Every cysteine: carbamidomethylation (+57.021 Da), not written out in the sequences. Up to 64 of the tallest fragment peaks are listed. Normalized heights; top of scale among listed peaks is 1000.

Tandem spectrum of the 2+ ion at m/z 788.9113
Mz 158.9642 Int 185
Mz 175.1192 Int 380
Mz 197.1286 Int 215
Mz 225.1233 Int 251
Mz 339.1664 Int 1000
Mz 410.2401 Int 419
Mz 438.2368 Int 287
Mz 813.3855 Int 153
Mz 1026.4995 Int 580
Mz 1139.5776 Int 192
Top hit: (pyro)-QLNVIGGVYNVFDR
P(correct): 90%
Calculated monoisotopic mass: 1575.8045 Da | Precursor error: +2.2 ppm | Share of listed intensity explained: 95% | Bond coverage: 6 of 13
Annotated peaks:
m/z 339.1664: b(3)
m/z 1026.4995: y(9)
m/z 410.2401: a(4)
m/z 175.1192: y(1)
m/z 438.2368: b(4)
m/z 225.1233: b(2)
m/z 197.1286: a(2)
m/z 1139.5776: y(10)
m/z 813.3855: y(6)

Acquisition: The sample was digested using trypsin. Data acquired on Q Exactive.